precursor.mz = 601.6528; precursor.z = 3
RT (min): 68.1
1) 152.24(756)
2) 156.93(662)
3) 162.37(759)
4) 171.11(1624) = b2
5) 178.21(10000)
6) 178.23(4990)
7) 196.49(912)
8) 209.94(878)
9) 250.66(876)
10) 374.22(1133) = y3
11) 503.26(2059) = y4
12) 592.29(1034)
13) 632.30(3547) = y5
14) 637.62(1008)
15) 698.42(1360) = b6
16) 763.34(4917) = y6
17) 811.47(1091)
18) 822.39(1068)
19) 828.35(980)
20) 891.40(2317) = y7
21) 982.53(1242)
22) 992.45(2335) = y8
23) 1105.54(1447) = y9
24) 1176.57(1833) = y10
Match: IGLTK[GG]ALTQMEEAQR - 99%
PTMs: a diglycine remnant of ubiquitin on K5
Share of listed intensity explained: 46%
Bond coverage: 9 of 14
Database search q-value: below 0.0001
Protein match: Outer kinetochore KNL1 complex subunit ZWINT (ZWINT, O95229)
Position in protein: 112-126
Order not shown by the fragments: I1-G2, L3-K5, A13-R15

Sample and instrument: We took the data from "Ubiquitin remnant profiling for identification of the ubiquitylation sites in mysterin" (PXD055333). Source species: Homo sapiens. Sample details: strain: HEK293T; material: cells; extract: K-ε-GG ubiquitin remnant peptide enrichment. Enzyme used for proteolysis: trypsin. Spectra were acquired by HCD fragmentation; the instrument was Orbitrap Fusion Lumos.